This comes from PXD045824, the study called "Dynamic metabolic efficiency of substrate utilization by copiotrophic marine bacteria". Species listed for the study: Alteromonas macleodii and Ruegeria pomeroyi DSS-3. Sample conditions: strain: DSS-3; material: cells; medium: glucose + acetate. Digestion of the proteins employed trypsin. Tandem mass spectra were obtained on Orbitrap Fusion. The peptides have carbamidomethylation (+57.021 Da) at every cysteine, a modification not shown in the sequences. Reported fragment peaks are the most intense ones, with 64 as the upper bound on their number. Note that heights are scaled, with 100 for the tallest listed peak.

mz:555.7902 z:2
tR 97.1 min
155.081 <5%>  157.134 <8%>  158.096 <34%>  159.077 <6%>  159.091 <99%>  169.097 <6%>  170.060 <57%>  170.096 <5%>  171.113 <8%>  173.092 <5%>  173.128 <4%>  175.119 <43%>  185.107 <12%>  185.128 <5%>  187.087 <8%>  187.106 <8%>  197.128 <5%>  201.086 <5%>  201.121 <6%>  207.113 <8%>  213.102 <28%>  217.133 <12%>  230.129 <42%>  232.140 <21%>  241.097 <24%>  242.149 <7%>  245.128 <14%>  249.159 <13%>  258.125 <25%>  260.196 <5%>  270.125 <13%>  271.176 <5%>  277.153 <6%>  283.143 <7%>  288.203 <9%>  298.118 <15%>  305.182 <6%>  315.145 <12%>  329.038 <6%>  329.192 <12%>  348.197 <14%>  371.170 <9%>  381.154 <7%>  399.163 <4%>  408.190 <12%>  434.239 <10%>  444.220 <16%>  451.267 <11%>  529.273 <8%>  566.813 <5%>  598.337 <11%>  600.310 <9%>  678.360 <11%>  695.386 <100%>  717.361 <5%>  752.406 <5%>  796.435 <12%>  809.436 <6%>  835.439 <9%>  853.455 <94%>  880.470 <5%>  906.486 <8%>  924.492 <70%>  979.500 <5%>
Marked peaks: y1+ +R (175.119), y2+ +L (288.203), y3+ +Y (451.267), y4+ +F (598.337), y5+ +P (695.386), y5++ (348.197), y6+ +T (796.435), y7+ +G (853.455), y8+ +A (924.492), b2+ +WA (258.125), b3+ +G (315.145), y2-NH3+ (271.176), y3-NH3+ (434.239), y5-NH3+ (678.360), y7-H2O+ (835.439), y8-H2O+ (906.486), a2+ (230.129), GT internal (159.077), PF-CO internal (217.133), PF internal (245.128), YL-CO internal (249.159), YL internal (277.153), PFY internal (408.190), imm(W) (159.091)
Potential peptides:
- WAGTPFYLR	confident
Modified residues: none
Chemical formula: C55H75N13O12
Bond coverage: 8 of 8
Taxon: Ruegeria pomeroyi
Neutral mass: 1109.566 Da